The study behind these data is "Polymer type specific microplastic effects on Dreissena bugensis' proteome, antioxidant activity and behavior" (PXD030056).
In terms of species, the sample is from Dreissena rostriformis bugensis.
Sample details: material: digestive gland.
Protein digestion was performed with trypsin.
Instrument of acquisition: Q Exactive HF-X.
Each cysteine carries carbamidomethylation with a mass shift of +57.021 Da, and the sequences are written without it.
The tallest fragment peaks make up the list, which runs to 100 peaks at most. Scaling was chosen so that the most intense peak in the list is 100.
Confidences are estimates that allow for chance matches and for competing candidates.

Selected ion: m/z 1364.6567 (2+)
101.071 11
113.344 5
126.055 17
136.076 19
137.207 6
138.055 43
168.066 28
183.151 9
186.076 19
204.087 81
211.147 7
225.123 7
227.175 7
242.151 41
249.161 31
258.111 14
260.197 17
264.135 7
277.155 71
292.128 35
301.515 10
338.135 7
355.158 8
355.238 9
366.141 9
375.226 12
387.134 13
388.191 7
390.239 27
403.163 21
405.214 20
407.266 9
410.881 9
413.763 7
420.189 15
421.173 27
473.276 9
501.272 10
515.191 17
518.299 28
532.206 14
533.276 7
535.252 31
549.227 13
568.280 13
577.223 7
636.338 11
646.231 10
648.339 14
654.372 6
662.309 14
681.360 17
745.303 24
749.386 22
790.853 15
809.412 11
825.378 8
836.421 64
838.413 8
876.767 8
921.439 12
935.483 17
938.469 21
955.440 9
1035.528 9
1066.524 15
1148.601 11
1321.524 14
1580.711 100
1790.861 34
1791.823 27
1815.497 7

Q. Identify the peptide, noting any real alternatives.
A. {"YLLQYQEPIPCEQMVSTLCDLK": 0.99}

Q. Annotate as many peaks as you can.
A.
ion	m/z
Imm-Q	101.071
Imm-Y	136.076
internal-LL	227.175
internal-LQ	242.151
a2	249.161
internal-QE	258.111
y2	260.197
internal-QY-CO	264.135
b2	277.155
internal-QY	292.128
y3	375.226
internal-PCE	387.134
b3	390.239
internal-YQE-H2O	403.163
internal-LQY	405.214
internal-QYQ	420.189
internal-YQE	421.173
b4-NH3	501.272
internal-PCEQ	515.191
b4	518.299
internal-LQYQ	533.276
y4	535.252
internal-QYQE	549.227
internal-PCEQM	646.231
y5	648.339
y11++	662.309
b5	681.360
internal-PCEQMV	745.303
y6	749.386
y13++	790.853
b6	809.412
y7	836.421
b7-NH3	921.439
y8	935.483
b7	938.469
b8	1035.528
y9	1066.524
b9	1148.601
y13	1580.711
y15	1790.861

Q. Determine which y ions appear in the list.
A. y2, y3, y4, y5, y6, y7, y8, y9, y11, y13 and y15.

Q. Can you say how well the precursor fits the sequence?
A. Taking 1364.6552 as the calculated m/z, the error equals +1.1 ppm.